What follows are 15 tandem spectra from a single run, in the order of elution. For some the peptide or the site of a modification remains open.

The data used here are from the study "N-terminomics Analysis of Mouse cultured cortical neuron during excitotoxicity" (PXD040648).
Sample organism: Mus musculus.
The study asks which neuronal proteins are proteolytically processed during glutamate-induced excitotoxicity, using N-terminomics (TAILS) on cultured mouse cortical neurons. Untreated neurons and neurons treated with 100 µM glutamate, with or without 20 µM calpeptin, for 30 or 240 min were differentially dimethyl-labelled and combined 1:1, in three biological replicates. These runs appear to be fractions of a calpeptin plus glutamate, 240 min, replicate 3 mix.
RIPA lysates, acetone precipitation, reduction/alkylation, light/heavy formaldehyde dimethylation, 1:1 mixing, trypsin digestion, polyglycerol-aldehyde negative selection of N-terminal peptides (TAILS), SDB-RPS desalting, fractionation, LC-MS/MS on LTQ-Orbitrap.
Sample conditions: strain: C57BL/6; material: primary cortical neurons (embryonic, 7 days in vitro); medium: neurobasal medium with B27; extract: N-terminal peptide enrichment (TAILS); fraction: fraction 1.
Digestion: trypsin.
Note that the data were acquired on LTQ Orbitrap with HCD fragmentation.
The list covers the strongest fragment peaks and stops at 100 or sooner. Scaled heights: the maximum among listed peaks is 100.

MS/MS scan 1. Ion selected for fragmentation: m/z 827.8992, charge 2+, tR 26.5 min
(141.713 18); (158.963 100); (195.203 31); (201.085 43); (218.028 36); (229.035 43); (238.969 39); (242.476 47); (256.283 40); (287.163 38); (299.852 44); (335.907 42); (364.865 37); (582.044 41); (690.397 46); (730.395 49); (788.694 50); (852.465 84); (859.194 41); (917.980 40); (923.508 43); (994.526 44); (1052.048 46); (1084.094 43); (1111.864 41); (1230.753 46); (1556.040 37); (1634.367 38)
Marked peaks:
852.47: y7
923.51: y8
994.53: y9
201.09: b2
Plausible peptides:
1. AEETETAAPPPDK[+28.0313]DR 0.35

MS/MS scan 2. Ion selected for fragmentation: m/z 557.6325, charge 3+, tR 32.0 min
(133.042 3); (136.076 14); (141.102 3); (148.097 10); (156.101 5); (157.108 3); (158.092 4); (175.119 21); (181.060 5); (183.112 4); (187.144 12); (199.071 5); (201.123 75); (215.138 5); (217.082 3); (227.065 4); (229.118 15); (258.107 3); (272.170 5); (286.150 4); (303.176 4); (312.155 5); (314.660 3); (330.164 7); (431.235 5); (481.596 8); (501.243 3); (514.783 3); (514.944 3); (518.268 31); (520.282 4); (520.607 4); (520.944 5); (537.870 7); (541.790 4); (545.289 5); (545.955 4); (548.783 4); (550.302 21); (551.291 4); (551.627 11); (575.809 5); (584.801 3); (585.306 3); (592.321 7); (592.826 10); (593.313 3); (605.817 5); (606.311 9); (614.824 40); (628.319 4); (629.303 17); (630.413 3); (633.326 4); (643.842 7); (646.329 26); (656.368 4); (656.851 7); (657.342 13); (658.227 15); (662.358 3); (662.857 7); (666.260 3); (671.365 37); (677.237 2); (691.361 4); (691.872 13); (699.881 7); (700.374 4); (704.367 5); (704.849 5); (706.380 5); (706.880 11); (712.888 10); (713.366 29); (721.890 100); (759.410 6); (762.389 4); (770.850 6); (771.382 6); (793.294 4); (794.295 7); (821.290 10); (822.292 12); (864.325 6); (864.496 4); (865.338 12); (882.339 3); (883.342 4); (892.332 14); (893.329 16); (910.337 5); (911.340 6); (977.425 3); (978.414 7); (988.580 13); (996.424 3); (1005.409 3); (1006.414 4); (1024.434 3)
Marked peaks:
175.12: y1
272.17: y2
514.78: y8++
550.30: y9++
614.82: y10++
671.37: y11++
721.89: y12++
481.60: y12+++
229.12: b2
330.16: b3
629.30: b11++
157.11: y1-H2O
158.09: y1-NH3
541.79: y9-NH3++
605.82: y10-H2O++
606.31: y10-NH3++
662.36: y11-H2O++
662.86: y11-NH3++
712.89: y12-H2O++
312.16: b3-H2O
691.36: b12-H2O++
201.12: a2
551.63: parent-H2O+++
187.14: int IT-CO
215.14: int IT
258.11: int E[+14.0157]N
501.24: int SRE[+14.0157]N
Plausible peptides:
1. DITLEASRE[+14.0157]NNK[+14.0157]PR 0.60
2. DITLEASR[+14.0157]ENNK[+14.0157]PR 0.20
3. DITLEASR[+14.0157]E[+14.0157]NNKPR 0.05

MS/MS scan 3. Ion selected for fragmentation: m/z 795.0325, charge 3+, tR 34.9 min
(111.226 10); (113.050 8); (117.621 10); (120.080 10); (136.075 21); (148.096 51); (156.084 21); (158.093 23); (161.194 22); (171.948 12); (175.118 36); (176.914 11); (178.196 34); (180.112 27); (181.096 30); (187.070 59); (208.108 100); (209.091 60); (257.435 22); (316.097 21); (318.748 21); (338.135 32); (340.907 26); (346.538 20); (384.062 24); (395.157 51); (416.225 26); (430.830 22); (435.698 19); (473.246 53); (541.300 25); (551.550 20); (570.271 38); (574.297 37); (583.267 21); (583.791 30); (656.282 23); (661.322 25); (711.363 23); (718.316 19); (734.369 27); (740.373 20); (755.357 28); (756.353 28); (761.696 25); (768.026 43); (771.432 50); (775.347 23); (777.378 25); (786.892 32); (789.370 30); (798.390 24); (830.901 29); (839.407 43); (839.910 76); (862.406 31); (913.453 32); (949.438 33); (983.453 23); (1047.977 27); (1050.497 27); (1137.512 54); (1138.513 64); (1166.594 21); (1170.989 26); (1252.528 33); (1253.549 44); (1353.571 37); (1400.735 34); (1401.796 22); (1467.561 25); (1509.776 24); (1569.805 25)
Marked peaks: -
Plausible peptides: unknown

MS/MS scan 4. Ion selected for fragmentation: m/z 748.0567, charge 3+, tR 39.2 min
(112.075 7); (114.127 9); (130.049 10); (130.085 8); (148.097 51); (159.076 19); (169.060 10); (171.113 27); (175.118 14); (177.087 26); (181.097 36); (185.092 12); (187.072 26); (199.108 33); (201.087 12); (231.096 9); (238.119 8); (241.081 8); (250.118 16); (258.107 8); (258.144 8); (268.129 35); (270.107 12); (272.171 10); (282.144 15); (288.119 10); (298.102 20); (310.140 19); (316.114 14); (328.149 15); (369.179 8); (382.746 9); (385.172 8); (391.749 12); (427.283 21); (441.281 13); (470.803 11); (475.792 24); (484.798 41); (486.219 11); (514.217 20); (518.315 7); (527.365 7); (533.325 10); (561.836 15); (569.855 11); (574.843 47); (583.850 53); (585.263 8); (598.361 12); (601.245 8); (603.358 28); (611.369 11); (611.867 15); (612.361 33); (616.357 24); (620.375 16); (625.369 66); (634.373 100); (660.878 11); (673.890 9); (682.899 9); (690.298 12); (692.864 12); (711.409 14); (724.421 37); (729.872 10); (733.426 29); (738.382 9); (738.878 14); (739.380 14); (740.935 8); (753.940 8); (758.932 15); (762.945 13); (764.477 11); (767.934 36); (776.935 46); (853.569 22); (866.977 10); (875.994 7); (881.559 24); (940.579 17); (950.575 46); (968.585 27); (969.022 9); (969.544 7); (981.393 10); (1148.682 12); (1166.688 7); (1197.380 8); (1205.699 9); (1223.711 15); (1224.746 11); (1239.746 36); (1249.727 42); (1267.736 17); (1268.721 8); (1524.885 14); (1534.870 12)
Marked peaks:
177.09: y2
690.30: y7
527.37: b4
391.75: b7++
881.56: b8
441.28: b8++
968.59: b9
484.80: b9++
533.33: b10++
1166.69: b11
583.85: b11++
1267.74: b12
634.37: b12++
682.90: b13++
733.43: b14++
776.94: b15++
875.99: b17++
969.02: b19++
159.08: y2-H2O
288.12: y3-H2O
764.48: b7-H2O
382.75: b7-H2O++
950.58: b9-H2O
475.79: b9-H2O++
1148.68: b11-H2O
574.84: b11-H2O++
1249.73: b12-H2O
625.37: b12-H2O++
673.89: b13-H2O++
724.42: b14-H2O++
1534.87: b15-H2O
767.93: b15-H2O++
866.98: b17-H2O++
853.57: a8
1239.75: a12
169.06: int EG-H2O
171.11: int PT-CO
181.10: int PT-H2O
185.09: int SP
187.07: int EG
199.11: int PT
201.09: int EA
231.10: int TE
258.11: int GEA
258.14: int ASV
298.10: int EGE-H2O
310.14: int PTE-H2O
316.11: int EGE
328.15: int PTE
385.17: int PTEG
514.22: int PTEGE
Plausible peptides:
1. ITRK[+28.0313]PASVSPTTPTSPTEGEAS 0.85

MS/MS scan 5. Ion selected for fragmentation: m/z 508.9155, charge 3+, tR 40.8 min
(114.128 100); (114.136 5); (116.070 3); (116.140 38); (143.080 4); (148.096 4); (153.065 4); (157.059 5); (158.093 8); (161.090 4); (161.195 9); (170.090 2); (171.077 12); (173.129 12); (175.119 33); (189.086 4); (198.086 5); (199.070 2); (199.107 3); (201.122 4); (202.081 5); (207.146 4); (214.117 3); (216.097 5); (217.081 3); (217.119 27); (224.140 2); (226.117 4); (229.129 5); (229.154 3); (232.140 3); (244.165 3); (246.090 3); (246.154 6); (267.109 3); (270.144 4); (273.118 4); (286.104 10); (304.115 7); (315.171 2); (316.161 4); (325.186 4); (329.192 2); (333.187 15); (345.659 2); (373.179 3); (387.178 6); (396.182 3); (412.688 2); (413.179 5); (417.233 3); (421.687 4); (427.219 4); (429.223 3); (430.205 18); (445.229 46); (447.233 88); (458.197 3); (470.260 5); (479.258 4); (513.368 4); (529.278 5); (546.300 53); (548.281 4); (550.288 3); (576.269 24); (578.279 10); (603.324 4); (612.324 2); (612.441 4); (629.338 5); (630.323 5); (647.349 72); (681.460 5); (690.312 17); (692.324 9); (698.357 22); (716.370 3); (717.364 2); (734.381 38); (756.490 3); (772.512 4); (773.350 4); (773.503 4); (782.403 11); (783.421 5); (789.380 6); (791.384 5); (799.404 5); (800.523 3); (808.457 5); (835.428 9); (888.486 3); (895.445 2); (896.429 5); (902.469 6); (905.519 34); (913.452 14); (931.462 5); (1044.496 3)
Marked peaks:
175.12: y1
246.15: y2
333.19: y3
447.23: y4
546.30: y5
647.35: y6
734.38: y7
835.43: y8
229.15: b2
445.23: b4
576.27: b5
690.31: b6
158.09: y1-NH3
229.13: y2-NH3
316.16: y3-NH3
429.22: y4-H2O
430.21: y4-NH3
529.28: y5-NH3
629.34: y6-H2O
630.32: y6-NH3
315.17: y6-H2O++
716.37: y7-H2O
931.46: y9-H2O
427.22: b4-H2O
773.35: b7-H2O
114.13: a1
417.23: a4
171.08: int TS-H2O
173.13: int TV-CO
189.09: int TS
198.09: int NT-H2O
199.07: int SE-H2O
201.12: int TV
202.08: int NS
214.12: int VN
216.10: int NT
217.08: int SE
246.09: int MN
273.12: int NSA
286.10: int SSE-H2O
304.12: int SSE
Plausible peptides:
1. [+28.0313]-LSSEMNTSTVNSAR 0.90

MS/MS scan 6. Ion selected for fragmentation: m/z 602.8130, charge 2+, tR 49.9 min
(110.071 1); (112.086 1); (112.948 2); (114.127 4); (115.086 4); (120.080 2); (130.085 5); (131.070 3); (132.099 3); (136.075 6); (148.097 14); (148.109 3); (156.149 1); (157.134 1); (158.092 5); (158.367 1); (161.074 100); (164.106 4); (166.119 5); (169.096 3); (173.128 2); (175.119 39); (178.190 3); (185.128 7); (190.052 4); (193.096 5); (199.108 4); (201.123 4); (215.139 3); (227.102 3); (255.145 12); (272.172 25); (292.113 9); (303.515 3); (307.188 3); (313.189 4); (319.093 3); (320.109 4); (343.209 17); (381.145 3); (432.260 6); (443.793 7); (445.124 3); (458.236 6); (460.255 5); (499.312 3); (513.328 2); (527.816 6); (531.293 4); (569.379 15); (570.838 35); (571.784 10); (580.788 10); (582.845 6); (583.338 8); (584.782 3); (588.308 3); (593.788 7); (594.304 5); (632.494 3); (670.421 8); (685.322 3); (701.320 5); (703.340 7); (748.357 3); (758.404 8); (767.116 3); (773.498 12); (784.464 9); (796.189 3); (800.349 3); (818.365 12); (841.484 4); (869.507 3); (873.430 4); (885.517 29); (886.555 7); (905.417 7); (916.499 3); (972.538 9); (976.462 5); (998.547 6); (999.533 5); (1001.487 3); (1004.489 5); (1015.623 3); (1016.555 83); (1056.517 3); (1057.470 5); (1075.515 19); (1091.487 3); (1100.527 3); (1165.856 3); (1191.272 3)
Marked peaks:
175.12: y1
569.38: y5
670.42: y6
784.46: y7
885.52: y8
1016.56: y9
320.11: b2
158.09: y1-NH3
998.55: y9-H2O
999.53: y9-NH3
161.07: a1
292.11: a2
594.30: parent-NH3++
199.11: int TP
112.09: imm(R-NH3)
Plausible peptides:
1. [+28.0313]-C[+57.0215]MTNTPVVVR 0.90

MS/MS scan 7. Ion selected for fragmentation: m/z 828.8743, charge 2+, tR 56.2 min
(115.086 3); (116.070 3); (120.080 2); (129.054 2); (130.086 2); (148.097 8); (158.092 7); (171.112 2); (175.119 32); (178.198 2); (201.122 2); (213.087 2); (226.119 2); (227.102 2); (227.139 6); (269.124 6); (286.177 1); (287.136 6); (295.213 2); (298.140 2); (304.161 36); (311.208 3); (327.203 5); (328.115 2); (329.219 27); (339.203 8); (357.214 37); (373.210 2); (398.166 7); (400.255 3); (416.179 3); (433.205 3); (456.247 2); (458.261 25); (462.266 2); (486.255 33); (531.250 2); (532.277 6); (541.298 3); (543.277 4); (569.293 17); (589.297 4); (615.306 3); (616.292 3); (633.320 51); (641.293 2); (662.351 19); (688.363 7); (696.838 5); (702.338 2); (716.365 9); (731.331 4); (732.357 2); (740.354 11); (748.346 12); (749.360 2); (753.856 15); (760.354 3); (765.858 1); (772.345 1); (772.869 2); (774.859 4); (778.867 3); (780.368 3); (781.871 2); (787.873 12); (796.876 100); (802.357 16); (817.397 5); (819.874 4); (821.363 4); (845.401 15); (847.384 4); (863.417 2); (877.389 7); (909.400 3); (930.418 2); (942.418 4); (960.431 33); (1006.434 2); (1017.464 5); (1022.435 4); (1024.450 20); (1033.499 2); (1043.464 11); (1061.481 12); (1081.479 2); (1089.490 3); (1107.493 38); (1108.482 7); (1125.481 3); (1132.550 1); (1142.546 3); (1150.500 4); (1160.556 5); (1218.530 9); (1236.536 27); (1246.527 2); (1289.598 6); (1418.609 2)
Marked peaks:
175.12: y1
304.16: y2
433.21: y3
532.28: y4
633.32: y5
748.35: y6
877.39: y7
1024.45: y8
357.21: b3
486.26: b4
909.40: b7
1125.48: b9
158.09: y1-NH3
287.14: y2-NH3
416.18: y3-NH3
615.31: y5-H2O
616.29: y5-NH3
1107.49: y9-CH4SO
1236.54: y10-CH4SO
339.20: b3-H2O
569.29: b5-CH4SO
716.37: b6-CH4SO
845.40: b7-CH4SO
960.43: b8-CH4SO
1061.48: b9-CH4SO
329.22: a3
458.26: a4
796.88: parent-CH4SO++
819.87: parent-H2O++
120.08: imm(F)
Plausible peptides:
1. ASK[+70.0419]EM[+15.9949]FEDTVEER 0.80

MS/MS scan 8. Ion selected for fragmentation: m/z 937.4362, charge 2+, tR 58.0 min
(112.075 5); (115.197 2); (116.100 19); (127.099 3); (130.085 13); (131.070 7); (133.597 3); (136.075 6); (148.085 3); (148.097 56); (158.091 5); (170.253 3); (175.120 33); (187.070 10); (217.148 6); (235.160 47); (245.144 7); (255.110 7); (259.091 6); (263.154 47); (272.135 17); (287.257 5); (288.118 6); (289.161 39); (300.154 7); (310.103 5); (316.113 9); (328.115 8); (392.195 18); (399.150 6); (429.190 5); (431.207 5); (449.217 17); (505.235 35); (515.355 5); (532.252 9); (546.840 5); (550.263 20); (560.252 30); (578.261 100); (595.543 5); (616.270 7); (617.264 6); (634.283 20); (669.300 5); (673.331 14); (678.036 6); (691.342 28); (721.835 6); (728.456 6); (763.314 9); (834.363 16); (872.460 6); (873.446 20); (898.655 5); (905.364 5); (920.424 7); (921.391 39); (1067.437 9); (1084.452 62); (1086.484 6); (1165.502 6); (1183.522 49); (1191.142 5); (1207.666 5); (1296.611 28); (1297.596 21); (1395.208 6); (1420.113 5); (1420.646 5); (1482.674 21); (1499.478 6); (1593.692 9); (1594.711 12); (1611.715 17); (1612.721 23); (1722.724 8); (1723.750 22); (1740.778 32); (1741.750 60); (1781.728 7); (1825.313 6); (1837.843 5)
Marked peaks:
175.12: y1
289.16: y2
505.24: y4
634.28: y5
763.31: y6
834.36: y7
921.39: y8
1084.45: y9
1183.52: y10
1296.61: y11
1482.67: y13
1611.72: y14
1740.78: y15
263.15: b2
392.20: b3
449.22: b4
578.26: b5
691.34: b6
158.09: y1-NH3
272.14: y2-NH3
616.27: y5-H2O
617.26: y5-NH3
1067.44: y9-NH3
1165.50: y10-H2O
1593.69: y14-H2O
1594.71: y14-NH3
1722.72: y15-H2O
1723.75: y15-NH3
245.14: b2-H2O
431.21: b4-H2O
560.25: b5-H2O
673.33: b6-H2O
235.16: a2
550.26: a5
187.07: int EG
259.09: int EE
288.12: int SAE
300.15: int GEI
316.11: int EEG
136.08: imm(Y)
1612.72: y14 iso1
Plausible peptides:
1. [+32.0564]-TEEGEIVYSAEESENR 0.90

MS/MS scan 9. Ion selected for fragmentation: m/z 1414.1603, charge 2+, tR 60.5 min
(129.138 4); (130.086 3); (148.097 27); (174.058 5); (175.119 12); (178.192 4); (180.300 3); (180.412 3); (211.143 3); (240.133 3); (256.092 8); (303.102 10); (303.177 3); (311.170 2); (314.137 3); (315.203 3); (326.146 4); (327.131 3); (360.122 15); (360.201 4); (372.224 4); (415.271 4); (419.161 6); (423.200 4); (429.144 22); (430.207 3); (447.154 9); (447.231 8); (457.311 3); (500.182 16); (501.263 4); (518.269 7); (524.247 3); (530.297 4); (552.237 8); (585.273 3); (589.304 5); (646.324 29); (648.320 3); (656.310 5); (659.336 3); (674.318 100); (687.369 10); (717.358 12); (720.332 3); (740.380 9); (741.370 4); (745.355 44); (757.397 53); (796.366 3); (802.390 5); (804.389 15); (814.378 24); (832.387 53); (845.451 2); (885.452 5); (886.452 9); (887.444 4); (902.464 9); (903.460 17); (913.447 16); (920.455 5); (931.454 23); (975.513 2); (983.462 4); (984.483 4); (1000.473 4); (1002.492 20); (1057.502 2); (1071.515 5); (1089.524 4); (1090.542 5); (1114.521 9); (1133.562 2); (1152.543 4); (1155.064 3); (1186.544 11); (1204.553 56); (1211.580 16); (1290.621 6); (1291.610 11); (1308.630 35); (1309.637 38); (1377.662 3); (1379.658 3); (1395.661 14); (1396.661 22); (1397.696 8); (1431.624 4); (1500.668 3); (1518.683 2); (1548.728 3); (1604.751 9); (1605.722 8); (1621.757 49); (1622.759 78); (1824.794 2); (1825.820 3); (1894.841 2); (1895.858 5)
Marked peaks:
175.12: y1
303.18: y2
360.20: y3
447.23: y4
518.27: y5
589.30: y6
757.40: y8
1000.47: y10
1057.50: y11
1114.52: y12
1211.58: y13
1308.63: y14
1395.66: y15
1621.76: y17
1894.84: y20
430.21: y4-NH3
983.46: y10-NH3
1290.62: y14-H2O
1291.61: y14-NH3
1377.66: y15-H2O
240.13: int PAA
311.17: int PAAA
314.14: int PES
315.20: int SAK[+28.0313]
326.15: int PGGN
372.22: int GSAK[+28.0313]
423.20: int PPGGN
552.24: int PPGGNE
1309.64: y14 iso1
1396.66: y15 iso1
1622.76: y17 iso1
1895.86: y20 iso1
Plausible peptides:
1. [+28.0313]-M[+15.9949]EGSAK[+28.0313]ASVASDPESPPGGNEPAAASGQR 0.90

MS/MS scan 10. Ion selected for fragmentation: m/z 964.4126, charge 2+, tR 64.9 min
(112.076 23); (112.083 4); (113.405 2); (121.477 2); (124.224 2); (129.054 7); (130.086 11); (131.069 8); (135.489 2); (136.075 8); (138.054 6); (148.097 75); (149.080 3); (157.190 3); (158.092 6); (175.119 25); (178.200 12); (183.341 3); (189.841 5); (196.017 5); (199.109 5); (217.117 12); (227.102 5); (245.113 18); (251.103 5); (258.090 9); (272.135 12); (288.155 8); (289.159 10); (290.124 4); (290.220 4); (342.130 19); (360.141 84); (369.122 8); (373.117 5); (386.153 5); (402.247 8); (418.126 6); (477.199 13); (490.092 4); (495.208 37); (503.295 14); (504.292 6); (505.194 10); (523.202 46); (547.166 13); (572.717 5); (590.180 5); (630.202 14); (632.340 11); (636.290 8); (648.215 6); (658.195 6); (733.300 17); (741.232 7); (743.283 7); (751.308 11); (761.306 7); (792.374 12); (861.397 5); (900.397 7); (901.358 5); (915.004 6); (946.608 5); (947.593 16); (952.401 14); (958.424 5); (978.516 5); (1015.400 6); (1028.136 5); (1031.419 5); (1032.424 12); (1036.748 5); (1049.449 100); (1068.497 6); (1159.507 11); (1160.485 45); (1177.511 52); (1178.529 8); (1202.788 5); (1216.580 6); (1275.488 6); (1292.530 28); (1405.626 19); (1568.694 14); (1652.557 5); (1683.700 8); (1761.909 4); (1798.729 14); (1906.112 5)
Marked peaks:
175.12: y1
289.16: y2
402.25: y3
503.30: y4
632.34: y5
792.37: y6
952.40: y7
1049.45: y8
1177.51: y9
1292.53: y10
1405.63: y11
1568.69: y12
1683.70: y13
1798.73: y14
130.09: b1
245.11: b2
360.14: b3
523.20: b4
636.29: b5
751.31: b6
158.09: y1-NH3
272.14: y2-NH3
1031.42: y8-H2O
1032.42: y8-NH3
1159.51: y9-H2O
1160.49: y9-NH3
1275.49: y10-NH3
227.10: b2-H2O
342.13: b3-H2O
505.19: b4-H2O
733.30: b6-H2O
958.42: b8-H2O
217.12: a2
495.21: a4
258.09: int PC[+57.0215]
386.15: int QPC[+57.0215]
547.17: int PC[+57.0215]C[+57.0215]E
648.22: int PC[+57.0215]C[+57.0215]ET
136.08: imm(Y)
Plausible peptides:
1. [+28.0313]-TDDYLDQPC[+57.0215]C[+57.0215]ETINR 0.90

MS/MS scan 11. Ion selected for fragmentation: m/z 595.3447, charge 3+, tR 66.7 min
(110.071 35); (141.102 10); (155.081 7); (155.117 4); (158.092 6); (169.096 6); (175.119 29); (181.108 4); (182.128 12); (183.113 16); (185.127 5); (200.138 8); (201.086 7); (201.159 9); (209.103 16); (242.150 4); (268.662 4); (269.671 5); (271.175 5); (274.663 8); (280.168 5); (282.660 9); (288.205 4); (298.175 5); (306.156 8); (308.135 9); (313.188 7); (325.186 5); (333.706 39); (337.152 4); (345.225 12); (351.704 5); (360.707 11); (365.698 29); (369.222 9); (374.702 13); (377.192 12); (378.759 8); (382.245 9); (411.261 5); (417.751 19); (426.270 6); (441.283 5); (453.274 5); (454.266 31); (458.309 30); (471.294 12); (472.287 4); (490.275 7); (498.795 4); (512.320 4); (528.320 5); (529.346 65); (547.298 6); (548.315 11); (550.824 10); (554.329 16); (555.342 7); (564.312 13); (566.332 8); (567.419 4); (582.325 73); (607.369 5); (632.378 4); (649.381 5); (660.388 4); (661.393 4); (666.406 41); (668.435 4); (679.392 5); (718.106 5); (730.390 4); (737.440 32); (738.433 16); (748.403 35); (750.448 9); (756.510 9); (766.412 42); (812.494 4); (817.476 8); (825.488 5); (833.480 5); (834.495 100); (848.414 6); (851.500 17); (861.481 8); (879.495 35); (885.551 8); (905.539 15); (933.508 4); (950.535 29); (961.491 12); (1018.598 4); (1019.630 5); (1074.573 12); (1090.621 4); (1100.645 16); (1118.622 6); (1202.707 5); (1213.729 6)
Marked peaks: -
Plausible peptides: no confident match

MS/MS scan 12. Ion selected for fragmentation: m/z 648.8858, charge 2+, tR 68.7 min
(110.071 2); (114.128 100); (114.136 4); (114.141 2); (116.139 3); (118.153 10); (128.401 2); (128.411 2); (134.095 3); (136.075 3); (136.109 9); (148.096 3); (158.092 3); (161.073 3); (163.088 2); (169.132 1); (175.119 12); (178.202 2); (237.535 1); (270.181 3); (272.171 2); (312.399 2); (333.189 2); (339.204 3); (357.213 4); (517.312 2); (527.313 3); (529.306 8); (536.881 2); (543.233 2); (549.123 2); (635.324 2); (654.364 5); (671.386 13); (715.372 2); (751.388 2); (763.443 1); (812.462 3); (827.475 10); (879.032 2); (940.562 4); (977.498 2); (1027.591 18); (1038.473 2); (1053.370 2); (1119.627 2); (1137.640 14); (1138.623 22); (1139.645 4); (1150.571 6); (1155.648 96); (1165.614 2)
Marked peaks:
175.12: y1
333.19: y3
671.39: y7
827.48: y9
940.56: y10
1027.59: y11
1155.65: y12
270.18: b2
357.21: b3
158.09: y1-NH3
654.36: y7-NH3
1137.64: y12-H2O
1138.62: y12-NH3
339.20: b3-H2O
114.13: a1
Plausible peptides:
1. [+28.0313]-LQSLGVPVAAASR 0.90

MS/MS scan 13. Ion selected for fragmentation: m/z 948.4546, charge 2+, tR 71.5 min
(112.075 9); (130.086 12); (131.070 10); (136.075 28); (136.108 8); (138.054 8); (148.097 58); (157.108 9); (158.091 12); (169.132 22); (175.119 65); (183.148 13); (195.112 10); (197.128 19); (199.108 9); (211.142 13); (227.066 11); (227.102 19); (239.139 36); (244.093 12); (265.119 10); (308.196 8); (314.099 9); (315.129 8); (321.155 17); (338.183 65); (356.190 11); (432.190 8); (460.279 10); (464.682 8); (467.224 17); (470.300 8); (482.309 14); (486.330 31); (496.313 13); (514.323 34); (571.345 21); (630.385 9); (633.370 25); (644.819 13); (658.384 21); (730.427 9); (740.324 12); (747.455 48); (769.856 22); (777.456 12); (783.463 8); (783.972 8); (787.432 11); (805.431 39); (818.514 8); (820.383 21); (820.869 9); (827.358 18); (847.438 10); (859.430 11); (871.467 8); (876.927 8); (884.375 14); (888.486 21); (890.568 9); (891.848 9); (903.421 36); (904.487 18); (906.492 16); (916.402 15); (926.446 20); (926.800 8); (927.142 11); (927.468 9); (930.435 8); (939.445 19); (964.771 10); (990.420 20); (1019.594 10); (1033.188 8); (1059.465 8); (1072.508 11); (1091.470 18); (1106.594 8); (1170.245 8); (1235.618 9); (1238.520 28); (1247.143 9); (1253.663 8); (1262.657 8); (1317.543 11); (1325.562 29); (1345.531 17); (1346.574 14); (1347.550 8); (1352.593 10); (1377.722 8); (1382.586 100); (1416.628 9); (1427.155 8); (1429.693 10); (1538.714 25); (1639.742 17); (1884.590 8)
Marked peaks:
175.12: y1
338.18: y2
467.22: y3
740.32: y6
827.36: y7
990.42: y8
1091.47: y9
1238.52: y10
1325.56: y11
1382.59: y12
514.32: b4
571.35: b5
658.38: b6
805.43: b7
906.49: b8
1429.69: b13
157.11: y1-H2O
158.09: y1-NH3
321.16: y2-NH3
197.13: b2-H2O
496.31: b4-H2O
787.43: b7-H2O
888.49: b8-H2O
486.33: a4
630.39: a6
777.46: a7
939.45: parent-H2O++
470.30: int LTK[+70.0419]G
136.08: imm(Y)
Plausible peptides:
1. TLTK[+70.0419]GSFTYSSGEEYR 0.85

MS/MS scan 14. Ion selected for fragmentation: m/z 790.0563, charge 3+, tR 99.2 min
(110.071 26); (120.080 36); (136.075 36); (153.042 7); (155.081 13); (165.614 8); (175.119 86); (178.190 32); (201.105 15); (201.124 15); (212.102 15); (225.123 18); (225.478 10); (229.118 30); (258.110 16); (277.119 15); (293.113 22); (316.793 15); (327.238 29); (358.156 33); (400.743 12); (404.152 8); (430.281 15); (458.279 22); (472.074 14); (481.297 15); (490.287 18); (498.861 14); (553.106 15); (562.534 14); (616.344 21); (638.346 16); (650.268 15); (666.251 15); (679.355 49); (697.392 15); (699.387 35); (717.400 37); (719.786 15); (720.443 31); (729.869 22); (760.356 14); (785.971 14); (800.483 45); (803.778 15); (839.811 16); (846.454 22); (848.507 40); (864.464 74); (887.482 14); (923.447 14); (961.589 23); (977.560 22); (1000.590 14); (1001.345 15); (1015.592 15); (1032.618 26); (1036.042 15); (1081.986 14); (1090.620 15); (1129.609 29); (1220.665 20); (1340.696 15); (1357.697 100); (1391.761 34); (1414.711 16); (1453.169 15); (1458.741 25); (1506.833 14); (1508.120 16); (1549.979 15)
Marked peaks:
175.12: y1
490.29: y4
800.48: y7
400.74: y7++
1129.61: y10
1357.70: y12
679.36: y12++
1458.74: y13
729.87: y13++
229.12: b2
358.16: b3
650.27: b5
1340.70: y12-NH3
201.12: a2
458.28: int K[+28.0313]GML
120.08: imm(F)
136.08: imm(Y)
Plausible peptides:
1. [+28.0313]-AEEYEFLTPMEEAPK[+28.0313]GMLAR 0.40

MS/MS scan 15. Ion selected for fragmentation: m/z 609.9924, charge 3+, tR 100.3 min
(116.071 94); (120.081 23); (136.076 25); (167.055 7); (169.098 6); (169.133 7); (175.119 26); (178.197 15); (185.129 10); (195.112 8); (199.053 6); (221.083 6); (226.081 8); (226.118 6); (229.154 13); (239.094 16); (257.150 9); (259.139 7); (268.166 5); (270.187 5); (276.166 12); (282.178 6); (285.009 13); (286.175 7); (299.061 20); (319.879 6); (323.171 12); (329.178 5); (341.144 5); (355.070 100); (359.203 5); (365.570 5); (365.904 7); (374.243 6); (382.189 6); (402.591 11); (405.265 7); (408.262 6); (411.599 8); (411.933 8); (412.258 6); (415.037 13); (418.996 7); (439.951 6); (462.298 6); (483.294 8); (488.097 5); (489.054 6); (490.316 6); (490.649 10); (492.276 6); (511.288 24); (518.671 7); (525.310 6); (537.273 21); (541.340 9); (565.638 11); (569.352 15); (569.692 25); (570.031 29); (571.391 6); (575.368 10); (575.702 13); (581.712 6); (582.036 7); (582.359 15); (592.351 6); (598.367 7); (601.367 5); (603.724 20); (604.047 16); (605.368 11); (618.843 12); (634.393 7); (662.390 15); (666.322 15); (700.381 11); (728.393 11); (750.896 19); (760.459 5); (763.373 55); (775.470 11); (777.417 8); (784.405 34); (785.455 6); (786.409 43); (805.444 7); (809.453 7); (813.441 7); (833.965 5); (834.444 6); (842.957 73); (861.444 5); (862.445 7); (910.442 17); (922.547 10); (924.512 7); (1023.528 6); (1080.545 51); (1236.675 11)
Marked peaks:
175.12: y1
276.17: y2
537.27: y4
666.32: y5
763.37: y6
382.19: y6++
910.44: y7
1023.53: y8
1080.55: y9
1236.68: y10
618.84: y10++
700.38: y11++
750.90: y12++
786.41: y13++
842.96: y14++
257.15: b2
805.44: b7
259.14: y2-NH3
777.42: y13-H2O++
834.44: y14-NH3++
116.07: a1
229.15: a2
185.13: int LA
268.17: int LAT-H2O
286.18: int LAT
341.14: int PEN
120.08: imm(F)
136.08: imm(Y)
Plausible peptides:
1. [+28.0313]-DLATYK[+28.0313]GLFPENFTR 0.90